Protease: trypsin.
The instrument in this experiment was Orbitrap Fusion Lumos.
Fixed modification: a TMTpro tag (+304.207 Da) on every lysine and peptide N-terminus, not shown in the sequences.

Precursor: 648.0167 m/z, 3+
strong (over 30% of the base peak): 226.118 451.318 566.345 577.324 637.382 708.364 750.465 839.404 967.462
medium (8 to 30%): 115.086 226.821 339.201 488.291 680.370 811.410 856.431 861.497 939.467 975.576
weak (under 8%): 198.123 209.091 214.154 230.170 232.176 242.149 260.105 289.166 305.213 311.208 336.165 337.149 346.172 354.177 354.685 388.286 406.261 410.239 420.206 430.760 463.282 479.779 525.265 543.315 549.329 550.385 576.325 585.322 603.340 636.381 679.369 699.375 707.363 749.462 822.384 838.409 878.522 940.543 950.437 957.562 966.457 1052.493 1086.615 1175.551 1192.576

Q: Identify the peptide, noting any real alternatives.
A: TGNMMQPQLADK
Posterior probability: 99%

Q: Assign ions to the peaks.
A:
- internal QP-28, 198.12
- internal QL-28, 214.15
- internal QP, 226.12
- internal QL, 242.15
- internal MQ, 260.11
- whole tag, 305.21
- internal PQL, 339.20
- internal QPQ, 354.18
- b(1), 406.26
- internal PQLA, 410.24
- y(5)-18^2+, 430.76
- y(1), 451.32
- b(2), 463.28
- y(6)-17^2+, 479.78
- y(6)^2+, 488.29
- internal PQLAD, 525.27
- y(7)-18^2+, 543.32
- a(3), 549.33
- y(2), 566.35
- b(3), 577.32
- y(3), 637.38
- a(4), 680.37
- b(4), 708.36
- y(4), 750.47
- a(5), 811.41
- b(5)-17, 822.38
- b(5), 839.40
- y(5)-17, 861.50
- y(5), 878.52
- a(6), 939.47
- b(6)-17, 950.44
- y(6)-18, 957.56
- b(6), 967.46
- y(6), 975.58
- y(7)-17, 1086.62
- b(8)-17, 1175.55
- b(8), 1192.58

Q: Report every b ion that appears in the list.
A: b1, b2, b3, b4, b5, b6 and b8.